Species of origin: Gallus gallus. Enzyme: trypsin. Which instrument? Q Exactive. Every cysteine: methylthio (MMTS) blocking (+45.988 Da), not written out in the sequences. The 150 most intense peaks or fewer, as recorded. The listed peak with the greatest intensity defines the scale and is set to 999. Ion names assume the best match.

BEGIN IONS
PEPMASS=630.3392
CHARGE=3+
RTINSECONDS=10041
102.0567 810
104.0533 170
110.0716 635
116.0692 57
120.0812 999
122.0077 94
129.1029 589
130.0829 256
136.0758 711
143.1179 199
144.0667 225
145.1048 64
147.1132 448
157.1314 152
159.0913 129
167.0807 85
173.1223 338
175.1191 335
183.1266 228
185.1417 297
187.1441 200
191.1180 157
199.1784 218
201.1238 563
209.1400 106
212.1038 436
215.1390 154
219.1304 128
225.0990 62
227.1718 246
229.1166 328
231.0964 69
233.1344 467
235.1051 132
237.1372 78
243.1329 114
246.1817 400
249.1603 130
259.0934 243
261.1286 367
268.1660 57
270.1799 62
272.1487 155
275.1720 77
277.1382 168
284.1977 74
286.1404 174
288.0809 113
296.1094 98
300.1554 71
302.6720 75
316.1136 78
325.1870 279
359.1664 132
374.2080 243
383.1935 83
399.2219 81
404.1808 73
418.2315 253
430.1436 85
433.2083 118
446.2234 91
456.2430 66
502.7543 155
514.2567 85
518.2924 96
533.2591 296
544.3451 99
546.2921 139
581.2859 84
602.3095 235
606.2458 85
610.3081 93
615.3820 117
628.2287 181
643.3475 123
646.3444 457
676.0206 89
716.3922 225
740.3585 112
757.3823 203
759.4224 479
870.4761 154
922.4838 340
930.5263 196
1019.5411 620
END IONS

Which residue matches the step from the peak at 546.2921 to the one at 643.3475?
The interval measures 97.0554 and matches proline (P), residue mass 97.0528.

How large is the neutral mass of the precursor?
Using (m/z − 1.00728) × 3, the mass is 1887.996 Da.

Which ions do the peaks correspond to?
* 147.1132 = y1 +K
* 246.1817 = y2 +V
* 418.2315 = y4 +GD
* 533.2591 = y5 +D
* 646.3444 = y6 +I
* 759.4224 = y7 +L
* 922.4838 = y8 +Y
* 1019.5411 = y9 +P
* 284.1977 = b3 +LGL
* 399.2219 = b4 +D
* 546.2921 = b5 +F
* 643.3475 = b6 +P
* 757.3823 = b7 +N
* 870.4761 = b8 +L
* 129.1029 = y1-H2O
* 740.3585 = b7-NH3
* 143.1179 = a2
* 286.1404 = int. GLD
* 288.0809 = int. DGD
* 325.1870 = int. PNL
* 374.2080 = int. LPY
* 433.2083 = int. GLDF
* 120.0812 = imm(F)
* 136.0758 = imm(Y)

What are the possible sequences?
LGLDFPNLPYLIDGDVK
Match probability: 0.99

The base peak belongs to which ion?
The signal at m/z 120.0812 corresponds to imm(F), namely the immonium ion of phenylalanine.

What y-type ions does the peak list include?
y1, y2, y4, y5, y6, y7, y8 and y9.

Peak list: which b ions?
b3, b4, b5, b6, b7 and b8.